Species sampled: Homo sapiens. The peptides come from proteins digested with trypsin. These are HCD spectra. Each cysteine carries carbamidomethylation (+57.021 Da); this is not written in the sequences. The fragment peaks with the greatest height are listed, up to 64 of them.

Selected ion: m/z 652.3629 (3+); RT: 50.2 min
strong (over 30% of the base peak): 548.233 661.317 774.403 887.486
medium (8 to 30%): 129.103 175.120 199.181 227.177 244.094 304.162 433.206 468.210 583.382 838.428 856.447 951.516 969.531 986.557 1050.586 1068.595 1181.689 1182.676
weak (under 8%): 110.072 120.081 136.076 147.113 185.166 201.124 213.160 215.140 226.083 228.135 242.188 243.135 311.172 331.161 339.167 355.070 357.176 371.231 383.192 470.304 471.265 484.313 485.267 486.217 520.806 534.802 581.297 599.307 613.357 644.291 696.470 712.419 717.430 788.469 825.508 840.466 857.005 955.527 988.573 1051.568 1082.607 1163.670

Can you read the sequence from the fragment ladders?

A precursor at m/z 652.3629 with charge 3+ means a neutral mass of 1954.067 Da.

y series read C-terminus first; origin at water plus a proton (19.018):
y1 175.120: +156.102 = R
y2 304.162: +129.042 = E
y3 433.206: +129.044 = E
y4 548.233: +115.027 = D
y5 661.317: +113.084 = L/I
y6 774.403: +113.086 = L/I
y7 887.486: +113.083 = L/I
y8 986.557: +99.071 = V
MH+ exceeds the last y ion by 968.52, corresponding to a gap (residues unknown)

b-ion ladder, read starting at the N-terminus, from a single proton (1.007):
b2 244.094: +243.087 = a gap that fits D + Q, or E + N, or G + W (order open)
b3 357.176: +113.082 = L/I
b4 486.217: +129.041 = E
b5 599.307: +113.090 = L/I
b7 856.447: +257.140 = a gap that fits E + K, or R + T (order open)
b8 969.531: +113.084 = L/I
b9 1068.595: +99.064 = V
b10 1181.689: +113.094 = L/I

Together the steps give <gap 243.087>LEL<gap 257.140>LVLLLDEER, with each open stretch written as its mass. Read L as L or I.

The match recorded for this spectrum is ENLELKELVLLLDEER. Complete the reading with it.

243.087: EN, 243.086 by calculation
257.140: KE, 257.138 by calculation
Its calculated mass is 1954.062 Da, and the precursor gives 1954.067.

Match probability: 99%
Peak labels: y1 (175.120); int(LV-CO) (185.166); int(LL-CO) (199.181); int(LV) (213.160); int(LE-CO) (215.140); b2-H2O (226.083); int(LL) (227.177); int(NL) (228.135); int(LK) (242.188); int(LE) (243.135); b2 (244.094); y2 (304.162); y5 2+ (331.161); b3-H2O (339.167); b3 (357.176); int(ELK) (371.231); y3 (433.206); b4-H2O (468.210); int(LELK) (484.313); b8 2+ (485.267); b4 (486.217); b9 2+ (534.802); y4 (548.233); b5-H2O (581.297); b5 (599.307); y5-NH3 (644.291); y5 (661.317); y6 (774.403); b7-H2O (838.428); b7 (856.447); y7 (887.486); b8-H2O (951.516); b8 (969.531); y8 (986.557); b9-H2O (1050.586); b9-NH3 (1051.568); b9 (1068.595); y9-NH3 (1082.607); b10-H2O (1163.670); b10 (1181.689)